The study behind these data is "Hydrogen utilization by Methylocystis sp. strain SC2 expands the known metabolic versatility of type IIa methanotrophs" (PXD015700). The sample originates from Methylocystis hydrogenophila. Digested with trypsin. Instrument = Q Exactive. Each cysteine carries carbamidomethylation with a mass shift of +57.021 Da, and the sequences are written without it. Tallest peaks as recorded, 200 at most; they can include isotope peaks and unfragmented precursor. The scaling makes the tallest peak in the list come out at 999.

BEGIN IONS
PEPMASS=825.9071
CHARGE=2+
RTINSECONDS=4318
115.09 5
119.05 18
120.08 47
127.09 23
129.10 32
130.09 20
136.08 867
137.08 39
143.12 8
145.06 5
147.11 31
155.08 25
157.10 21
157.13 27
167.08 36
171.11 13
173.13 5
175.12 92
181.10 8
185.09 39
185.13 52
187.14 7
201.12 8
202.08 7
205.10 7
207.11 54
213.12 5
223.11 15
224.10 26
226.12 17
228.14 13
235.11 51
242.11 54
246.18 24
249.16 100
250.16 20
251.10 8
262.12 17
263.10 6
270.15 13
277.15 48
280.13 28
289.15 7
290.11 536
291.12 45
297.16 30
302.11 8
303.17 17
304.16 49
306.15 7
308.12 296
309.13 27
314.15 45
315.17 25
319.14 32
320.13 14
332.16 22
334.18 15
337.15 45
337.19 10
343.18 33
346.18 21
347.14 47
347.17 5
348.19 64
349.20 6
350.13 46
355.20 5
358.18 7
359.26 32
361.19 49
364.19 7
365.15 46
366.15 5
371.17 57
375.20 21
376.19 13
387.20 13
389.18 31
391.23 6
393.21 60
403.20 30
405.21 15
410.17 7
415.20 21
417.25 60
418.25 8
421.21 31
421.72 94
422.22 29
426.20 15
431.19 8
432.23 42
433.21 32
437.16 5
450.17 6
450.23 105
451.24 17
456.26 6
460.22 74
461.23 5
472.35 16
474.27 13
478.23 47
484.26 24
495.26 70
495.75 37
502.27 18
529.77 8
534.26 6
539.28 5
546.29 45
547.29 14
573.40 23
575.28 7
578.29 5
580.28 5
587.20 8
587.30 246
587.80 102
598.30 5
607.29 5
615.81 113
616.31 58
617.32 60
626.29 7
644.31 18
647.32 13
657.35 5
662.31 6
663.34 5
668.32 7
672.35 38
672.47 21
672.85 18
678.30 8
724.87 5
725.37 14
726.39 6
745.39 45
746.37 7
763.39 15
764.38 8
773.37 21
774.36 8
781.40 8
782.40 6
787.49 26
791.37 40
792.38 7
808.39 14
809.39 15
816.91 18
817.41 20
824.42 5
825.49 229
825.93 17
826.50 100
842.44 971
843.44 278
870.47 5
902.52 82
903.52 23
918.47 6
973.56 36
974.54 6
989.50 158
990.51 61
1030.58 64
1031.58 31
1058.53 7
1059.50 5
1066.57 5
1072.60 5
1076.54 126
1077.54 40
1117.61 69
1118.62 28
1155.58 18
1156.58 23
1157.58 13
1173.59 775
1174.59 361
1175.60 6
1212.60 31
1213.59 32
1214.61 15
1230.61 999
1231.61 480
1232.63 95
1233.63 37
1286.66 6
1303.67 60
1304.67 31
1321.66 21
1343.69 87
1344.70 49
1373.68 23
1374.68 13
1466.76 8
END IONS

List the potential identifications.
GSYLGPSFPQAEIER - confident, 99%

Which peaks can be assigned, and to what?
175.12 = y1, 304.16 = y2, 417.25 = y3, 546.29 = y4, 617.32 = y5, 745.39 = y6, 842.44 = y7, 421.72 = y7++, 989.50 = y8, 495.26 = y8++, 1076.54 = y9, 1173.59 = y10, 587.30 = y10++, 1230.61 = y11, 615.81 = y11++, 1343.69 = y12, 672.35 = y12++, 145.06 = b2, 308.12 = b3, 478.23 = b5, 575.28 = b6, 662.31 = b7, 809.39 = b8, 1058.53 = y9-H2O, 1059.50 = y9-NH3, 529.77 = y9-H2O++, 1155.58 = y10-H2O, 578.29 = y10-H2O++, 1212.60 = y11-H2O, 1213.59 = y11-NH3, 607.29 = y11-NH3++, 663.34 = y12-H2O++, 290.11 = b3-H2O, 403.20 = b4-H2O, 460.22 = b5-H2O, 644.31 = b7-H2O, 791.37 = b8-H2O, 280.13 = a3, 450.23 = a5, 547.29 = a6, 816.91 = p-H2O++, 127.09 = internal GP-CO, 143.12 = internal LG-CO, 155.08 = internal GP, 157.10 = internal PS-CO, 167.08 = internal PS-H2O, 171.11 = internal LG, 185.09 = internal PS, 207.11 = internal SF-CO, 223.11 = internal SY-CO, 224.10 = internal GPS-H2O, 226.12 = internal PQ, 235.11 = internal SF, 242.11 = internal GPS, 249.16 = internal YL-CO, 251.10 = internal SY, 277.15 = internal YL, 297.16 = internal PQA, 314.15 = internal PSF-H2O, 332.16 = internal PSF, 334.18 = internal YLG, 346.18 = internal SYL-H2O, 355.20 = internal LGPS, 364.19 = internal SYL, 389.18 = internal GPSF, 426.20 = internal PQAE, 668.32 = internal PQAEIE, 120.08 = Imm-F, 136.08 = Imm-Y, 137.08 = Imm-Y M+1, 250.16 = internal YL-CO M+1, 291.12 = b3-H2O M+1, 309.13 = b3 M+1, 418.25 = y3 M+1, 422.22 = y7++ M+1, 451.24 = a5 M+1, 461.23 = b5-H2O M+1, 495.75 = y8++ M+1, 587.80 = y10++ M+1, 616.31 = y11++ M+1, 672.85 = y12++ M+1, 792.38 = b8-H2O M+1, 817.41 = p-H2O++ M+1, 843.44 = y7 M+1, 990.51 = y8 M+1, 1077.54 = y9 M+1, 1156.58 = y10-H2O M+1, 1157.58 = y10-H2O M+2, 1174.59 = y10 M+1, 1175.60 = y10 M+2, 1231.61 = y11 M+1, 1344.70 = y12 M+1

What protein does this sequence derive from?
Carbamoyltransferase (F7D13_08330, A0ABX6EJJ1, Methylocystis rosea), residues 368 to 382; it is shared, with other genes numbering 1.

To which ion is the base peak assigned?
The annotation at m/z 1230.61 is y11, which stands for the last 11 residues (GPSFPQAEIER), charge 1+.

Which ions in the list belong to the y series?
y1, y2, y3, y4, y5, y6, y7, y8, y9, y10, y11 and y12.